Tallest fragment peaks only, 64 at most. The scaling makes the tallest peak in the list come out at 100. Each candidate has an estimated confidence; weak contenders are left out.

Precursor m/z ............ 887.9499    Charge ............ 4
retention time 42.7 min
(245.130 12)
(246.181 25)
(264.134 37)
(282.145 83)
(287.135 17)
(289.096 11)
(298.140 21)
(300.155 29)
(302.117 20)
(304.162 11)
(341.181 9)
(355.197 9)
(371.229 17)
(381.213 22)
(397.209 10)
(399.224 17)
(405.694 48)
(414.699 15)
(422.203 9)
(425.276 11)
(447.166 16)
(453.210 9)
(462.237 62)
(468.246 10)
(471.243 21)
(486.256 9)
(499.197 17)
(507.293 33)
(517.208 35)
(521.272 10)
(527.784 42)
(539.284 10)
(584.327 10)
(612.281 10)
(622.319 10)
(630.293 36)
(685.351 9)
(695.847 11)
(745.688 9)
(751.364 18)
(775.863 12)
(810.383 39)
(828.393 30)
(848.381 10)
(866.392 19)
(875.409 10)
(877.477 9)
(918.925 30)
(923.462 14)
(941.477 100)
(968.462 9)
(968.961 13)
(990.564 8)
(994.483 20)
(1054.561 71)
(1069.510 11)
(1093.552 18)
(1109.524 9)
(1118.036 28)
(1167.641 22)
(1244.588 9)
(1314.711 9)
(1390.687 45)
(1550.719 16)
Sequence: IPGM(ox)SQPTILLFPTTVSAQC(cam)PAEVKDEDNFVK, probability 0.95
PTMs: oxidation on M4 and carbamidomethylation on C20 | Formula: C157H250N38O51S2 | Calculated monoisotopic mass: 3547.7579 Da | Error: +3.6 ppm | Share of listed intensity explained: 72% | Backbone bonds with an ion: 19 of 31 | Precursor neutral mass: 3547.770 Da | Stretches of unproven order: I1-Q6, P7-T8, A18-Q19, P21-E23, N29-F30, V31-K32
Ions assigned:
245.130 → internal-FP
246.181 → y2
282.145 → internal-PTT-18
287.135 → internal-SAQ
289.096 → internal-QC(cam)
298.140 → internal-PAE
300.155 → internal-PTT
302.117 → internal-PGM(ox)
397.209 → internal-PAEV
399.224 → internal-PTTV
425.276 → internal-PTIL
447.166 → internal-SAQC(cam)
486.256 → internal-PTTVS
507.293 → y4
517.208 → internal-PGM(ox)SQ
612.281 → b6-18
622.319 → y5
630.293 → b6
695.847 → y12^2
745.688 → y20^3
751.364 → y6
775.863 → y13^2
810.383 → b8-18
828.393 → b8
848.381 → y7-18
866.392 → y7
875.409 → y15^2
877.477 → b9-64
918.925 → y16^2
923.462 → b9-18
941.477 → b9
968.462 → y17^2
968.961 → y17^2 iso1
990.564 → b10-64
994.483 → y8
1054.561 → b10
1069.510 → y19^2
1093.552 → y9
1109.524 → y20-17^2
1118.036 → y20^2
1167.641 → b11
1314.711 → b12
1390.687 → y12
1550.719 → y13

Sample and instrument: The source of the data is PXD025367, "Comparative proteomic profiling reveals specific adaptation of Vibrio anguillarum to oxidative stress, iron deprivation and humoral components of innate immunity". Conditions of this sample: organism: Vibrio anguillarum. Digestion protease: trypsin. The instrument was Q Exactive, and the fragmentation method was HCD.